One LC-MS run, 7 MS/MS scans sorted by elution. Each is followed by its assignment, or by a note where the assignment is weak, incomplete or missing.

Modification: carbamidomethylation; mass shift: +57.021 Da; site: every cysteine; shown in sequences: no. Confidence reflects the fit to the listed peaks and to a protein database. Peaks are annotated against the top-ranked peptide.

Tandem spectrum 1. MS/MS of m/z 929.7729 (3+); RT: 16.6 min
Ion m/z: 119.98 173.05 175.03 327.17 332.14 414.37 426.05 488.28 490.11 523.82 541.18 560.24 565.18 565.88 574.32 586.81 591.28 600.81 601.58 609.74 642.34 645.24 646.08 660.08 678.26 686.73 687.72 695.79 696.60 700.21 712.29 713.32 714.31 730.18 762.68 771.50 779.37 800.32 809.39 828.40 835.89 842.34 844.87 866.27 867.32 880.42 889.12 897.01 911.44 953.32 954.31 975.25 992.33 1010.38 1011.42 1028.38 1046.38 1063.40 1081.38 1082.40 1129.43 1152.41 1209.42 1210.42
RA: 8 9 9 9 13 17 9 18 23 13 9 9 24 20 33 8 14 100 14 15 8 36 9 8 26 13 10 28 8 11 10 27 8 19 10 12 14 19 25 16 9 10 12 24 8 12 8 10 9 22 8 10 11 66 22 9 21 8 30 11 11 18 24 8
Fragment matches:
332.14	y3 +GQK
490.11	y5 +GT
591.28	y6 +T
678.26	y7 +S
779.37	y8 +T
866.27	y9 +S
953.32	y10 +S
1010.38	y11 +G
1081.38	y12 +A
541.18	y12^2+
1152.41	y13 +A
1209.42	y14 +G
700.21	b7
828.40	b8 +Q
975.25	b9 +F
1046.38	b10 +A
574.32	b11^2+ +T
645.24	b13^2+ +AA
889.12	b19^2+
992.33	y11-18
1063.40	y12-18
1028.38	b10-18
1129.43	b11-18
730.18	b15-18^2+
809.39	b17-18^2+
844.87	b18-18^2+
880.42	b19-18^2+
800.32	a8
119.98	imm. F
867.32	y9 13C
954.31	y10 13C
1011.42	y11 13C
1082.40	y12 13C
1210.42	y14 13C
Proposed peptide: TPSGQTQQFATAATSTGAAGSSTSTGTGQK
Chance of being right: 98%
Formula: C112H183N35O48; Explained intensity: 57%

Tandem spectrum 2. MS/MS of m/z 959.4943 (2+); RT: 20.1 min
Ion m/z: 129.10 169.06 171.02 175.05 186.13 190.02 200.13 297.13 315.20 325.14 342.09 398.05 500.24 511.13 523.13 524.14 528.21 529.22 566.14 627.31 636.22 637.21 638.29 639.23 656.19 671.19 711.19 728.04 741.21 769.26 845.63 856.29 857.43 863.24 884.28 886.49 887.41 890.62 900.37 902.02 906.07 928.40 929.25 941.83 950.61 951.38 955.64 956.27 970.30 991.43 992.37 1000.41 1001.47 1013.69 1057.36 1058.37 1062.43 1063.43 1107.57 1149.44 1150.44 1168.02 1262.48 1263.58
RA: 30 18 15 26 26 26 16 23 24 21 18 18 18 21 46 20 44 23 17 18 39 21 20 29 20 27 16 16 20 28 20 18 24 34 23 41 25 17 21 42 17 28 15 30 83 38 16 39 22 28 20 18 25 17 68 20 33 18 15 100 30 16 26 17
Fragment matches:
175.05	y1 +R
523.13	y4 +SCT
636.22	y5 +L
863.24	y7 +NI
991.43	y8 +Q
1062.43	y9 +A
1149.44	y10 +S
1262.48	y11 +L
186.13	b2 +GK
315.20	b3 +E
528.21	b5 +NV
656.19	b6 +Q
769.26	b7 +L
856.29	b8 +S
169.06	b2-17
297.13	b3-18
511.13	b5-17
639.23	b6-17
500.24	a5
950.61	parent-18^2+
524.14	y4 13C
637.21	y5 13C
992.37	y8 13C
1063.43	y9 13C
1150.44	y10 13C
1263.58	y11 13C
Proposed peptide: GKENVQLSAQNILSCTR
Chance of being right: 99%
Formula: C78H136N26O28S; Explained intensity: 47%; Protein match: RE01730p (Swim, Q7JWQ7); Residues: 232-248

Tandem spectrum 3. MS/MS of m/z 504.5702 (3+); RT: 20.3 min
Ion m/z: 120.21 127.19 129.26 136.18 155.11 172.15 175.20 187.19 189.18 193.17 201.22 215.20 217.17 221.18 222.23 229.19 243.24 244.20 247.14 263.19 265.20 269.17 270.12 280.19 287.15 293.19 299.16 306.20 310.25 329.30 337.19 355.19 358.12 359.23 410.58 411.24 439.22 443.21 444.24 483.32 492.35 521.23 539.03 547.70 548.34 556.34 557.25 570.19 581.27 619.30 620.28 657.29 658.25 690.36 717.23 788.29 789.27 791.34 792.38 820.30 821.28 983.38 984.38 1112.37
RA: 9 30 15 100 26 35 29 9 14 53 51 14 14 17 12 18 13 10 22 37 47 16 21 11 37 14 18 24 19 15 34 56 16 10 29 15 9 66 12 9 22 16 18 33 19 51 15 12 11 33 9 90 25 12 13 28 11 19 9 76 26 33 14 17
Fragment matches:
175.20	y1 +R
306.20	y2 +M
443.21	y3 +H
556.34	y4 +I
657.29	y5 +T
329.30	y5^2+
820.30	y6 +Y
983.38	y7 +Y
492.35	y7^2+
172.15	b2 +GN
287.15	b3 +D
265.20	b5^2+ +IE
483.32	y7-18^2+
155.11	b2-17
269.17	b3-18
270.12	b3-17
136.18	imm. Y
444.24	y3 13C
557.25	y4 13C
658.25	y5 13C
821.28	y6 13C
984.38	y7 13C
Proposed peptide: GNDIEYYTIHMR
Chance of being right: 99%
Formula: C66H98N18O21S; Explained intensity: 49%; Protein match: Glorund, isoform D (glo, A0ACD4DAT6); Residues: 475-486

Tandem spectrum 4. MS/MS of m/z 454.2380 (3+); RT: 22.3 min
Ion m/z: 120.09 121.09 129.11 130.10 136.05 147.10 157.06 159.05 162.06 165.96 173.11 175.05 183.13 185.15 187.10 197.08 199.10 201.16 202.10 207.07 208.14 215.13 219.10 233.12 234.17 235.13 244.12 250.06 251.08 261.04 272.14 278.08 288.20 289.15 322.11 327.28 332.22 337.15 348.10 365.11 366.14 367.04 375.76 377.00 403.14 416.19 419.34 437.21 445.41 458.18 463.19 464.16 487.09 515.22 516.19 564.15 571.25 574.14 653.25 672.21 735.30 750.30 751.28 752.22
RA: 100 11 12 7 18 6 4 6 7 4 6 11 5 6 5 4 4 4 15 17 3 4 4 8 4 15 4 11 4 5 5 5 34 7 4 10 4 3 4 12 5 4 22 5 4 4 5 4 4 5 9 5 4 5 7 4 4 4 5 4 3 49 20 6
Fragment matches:
175.05	y1 +R
288.20	y2 +L
403.14	y3 +D
202.10	y3^2+
516.19	y4 +L
653.25	y5 +H
327.28	y5^2+
750.30	y6 +P
375.76	y6^2+
235.13	b2 +FS
207.07	a2
120.09	imm. F
136.05	imm. Y
751.28	y6 13C
Proposed peptide: FSNYVPHLDLR
Chance of being right: 99%
Formula: C63H93N17O17; Explained intensity: 56%; Protein match: Ero1-like protein (Ero1L, Q9V3A6); Residues: 238-248

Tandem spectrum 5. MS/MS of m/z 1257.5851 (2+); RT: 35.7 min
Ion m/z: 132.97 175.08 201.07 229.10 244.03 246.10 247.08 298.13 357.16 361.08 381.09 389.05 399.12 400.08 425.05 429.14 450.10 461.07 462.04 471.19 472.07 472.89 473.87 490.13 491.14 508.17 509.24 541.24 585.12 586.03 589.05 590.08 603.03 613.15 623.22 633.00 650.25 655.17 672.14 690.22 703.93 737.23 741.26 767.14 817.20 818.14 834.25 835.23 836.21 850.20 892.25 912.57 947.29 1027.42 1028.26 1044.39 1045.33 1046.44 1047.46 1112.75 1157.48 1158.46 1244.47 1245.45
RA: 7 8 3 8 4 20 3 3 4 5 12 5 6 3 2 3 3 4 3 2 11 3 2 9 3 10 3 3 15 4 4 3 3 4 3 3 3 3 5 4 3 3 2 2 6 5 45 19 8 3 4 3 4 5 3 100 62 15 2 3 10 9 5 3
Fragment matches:
175.08	y1 +R
246.10	y2 +A
508.17	y4 +FD
623.22	y5 +D
737.23	y6 +N
834.25	y7 +P
947.29	y8 +L
1044.39	y9 +P
1244.47	y11 +SI
229.10	b2 +DL
389.05	b3 +C
490.13	b4 +T
690.22	b6 +IS
817.20	y7-17
1027.42	y9-17
472.07	b4-18
585.12	b5-18
672.14	b6-18
892.25	b8-18
201.07	a2
1157.48	y10 or b10
472.89	b4-18 13C
509.24	y4 13C
586.03	b5-18 13C
1028.26	y9-17 13C
1045.33	y9 13C
1245.45	y11 13C
Proposed peptide: DLCTISYGCSLSIPLPNDFDAR
Chance of being right: 99%
Formula: C108H168N28O37S2; Explained intensity: 68%; Protein match: Integrator complex subunit 8 (IntS8, A1ZAK1); Residues: 156-177

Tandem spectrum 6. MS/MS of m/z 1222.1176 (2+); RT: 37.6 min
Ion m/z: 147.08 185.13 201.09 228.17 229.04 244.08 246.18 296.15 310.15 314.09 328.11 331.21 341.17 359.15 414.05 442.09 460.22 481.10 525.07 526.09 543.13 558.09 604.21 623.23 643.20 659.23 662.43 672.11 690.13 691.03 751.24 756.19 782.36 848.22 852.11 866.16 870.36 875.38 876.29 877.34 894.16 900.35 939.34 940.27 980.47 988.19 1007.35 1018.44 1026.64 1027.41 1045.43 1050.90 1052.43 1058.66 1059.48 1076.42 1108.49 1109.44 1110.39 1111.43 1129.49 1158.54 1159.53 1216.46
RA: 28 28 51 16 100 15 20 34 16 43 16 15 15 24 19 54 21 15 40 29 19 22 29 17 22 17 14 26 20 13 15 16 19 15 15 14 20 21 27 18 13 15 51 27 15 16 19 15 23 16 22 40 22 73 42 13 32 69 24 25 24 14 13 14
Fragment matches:
147.08	y1 +K
246.18	y2 +V
359.15	y3 +I
460.22	y4 +T
604.21	y6 +GS
939.34	y9 +GMM[Oxidation]
1052.43	y10 +L
1109.44	y11 +G
1058.66	y20^2+
1108.49	y21^2+ +V
229.04	b2 +DI
328.11	b3 +V
870.36	b8
341.17	y3-18
310.15	b3-18
623.23	b6-18
201.09	a2
751.24	b7-18 or y7
940.27	y9 13C
1110.39	y11 13C
Proposed peptide: DIVPSEQTFGFLGLGMM[Oxidation]GSTIVK
Chance of being right: 80%
Alternative assignments: DIVPSEQTFGFLGLGM[Oxidation]MGSTIVK (15%)
Localization is not certain.
Protein match: Cytokine-like nuclear factor N-PAC (Ndf, Q8T079); Residues: 310-332

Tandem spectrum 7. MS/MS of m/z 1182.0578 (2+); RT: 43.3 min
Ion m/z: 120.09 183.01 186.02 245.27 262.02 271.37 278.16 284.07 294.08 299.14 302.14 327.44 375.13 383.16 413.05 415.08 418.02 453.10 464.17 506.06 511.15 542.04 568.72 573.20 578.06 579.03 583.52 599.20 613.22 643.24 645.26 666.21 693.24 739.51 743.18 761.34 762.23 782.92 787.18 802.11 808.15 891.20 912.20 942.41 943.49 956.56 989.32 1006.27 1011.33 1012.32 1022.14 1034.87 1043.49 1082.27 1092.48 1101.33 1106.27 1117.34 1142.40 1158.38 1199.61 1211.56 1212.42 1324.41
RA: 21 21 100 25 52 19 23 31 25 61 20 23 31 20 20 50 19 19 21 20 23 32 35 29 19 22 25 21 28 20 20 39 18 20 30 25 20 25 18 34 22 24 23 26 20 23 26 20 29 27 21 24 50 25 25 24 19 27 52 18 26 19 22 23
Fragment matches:
262.02	y2 +SR
375.13	y3 +I
506.06	y4 +M
666.21	y5 +C
1011.33	y8 +TIM
1211.56	y10 +EA
1324.41	y11 +I
186.02	b2 +AN
299.14	b3 +I
693.24	b6-17
120.09	imm. F
Proposed peptide: ANIYFTDDVIEATIMCMISR
Chance of being right: 99%
Formula: C102H163N25O33S3; Explained intensity: 24%

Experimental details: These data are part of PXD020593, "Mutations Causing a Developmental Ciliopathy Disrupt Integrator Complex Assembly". The study covers Drosophila melanogaster and Homo sapiens. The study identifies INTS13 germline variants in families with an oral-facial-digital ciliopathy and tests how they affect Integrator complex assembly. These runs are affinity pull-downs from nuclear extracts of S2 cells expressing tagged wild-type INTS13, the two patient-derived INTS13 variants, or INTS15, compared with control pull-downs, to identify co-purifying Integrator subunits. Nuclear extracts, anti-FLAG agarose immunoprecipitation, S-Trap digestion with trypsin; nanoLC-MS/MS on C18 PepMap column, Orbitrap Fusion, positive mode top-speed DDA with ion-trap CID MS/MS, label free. Digestion protease: trypsin. Measurements were performed with Orbitrap Fusion as the instrument. Fragment tolerance: 0.5 m/z.